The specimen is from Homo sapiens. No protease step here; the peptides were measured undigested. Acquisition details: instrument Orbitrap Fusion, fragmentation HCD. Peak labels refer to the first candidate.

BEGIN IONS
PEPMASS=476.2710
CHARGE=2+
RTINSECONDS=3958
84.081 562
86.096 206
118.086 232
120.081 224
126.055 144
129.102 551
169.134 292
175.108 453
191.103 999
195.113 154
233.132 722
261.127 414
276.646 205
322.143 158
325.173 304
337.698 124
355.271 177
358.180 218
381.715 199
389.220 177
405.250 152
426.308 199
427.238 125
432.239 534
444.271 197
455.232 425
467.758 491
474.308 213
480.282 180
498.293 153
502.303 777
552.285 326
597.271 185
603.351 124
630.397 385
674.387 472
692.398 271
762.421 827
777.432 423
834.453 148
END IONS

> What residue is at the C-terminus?
Valine, V.

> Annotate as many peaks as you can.
- 84.081: imm(K-17)
- 467.758: parent-17^2+
- 175.108: y2
- 777.432: b7
- 630.397: b6
- 118.086: y1
- 120.081: imm(F)
- 86.096: imm(L/I)
- 426.308: b4
- 444.271: parent-64^2+
- 597.271: y6
- 355.271: b3
- 389.220: b7^2+
- 322.143: y3
- 834.453: b8

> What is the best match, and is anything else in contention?
KLLAGFM(+15.99)GV
Chance of being right: 0.99
Next best: none found
Likely also present: M(+15.99)LPPPPLTA [z=2] - y2 191.103, b2 261.127, b3 358.180, b4 455.232, y5 498.293, b5 552.285, y7 692.398, b7 762.421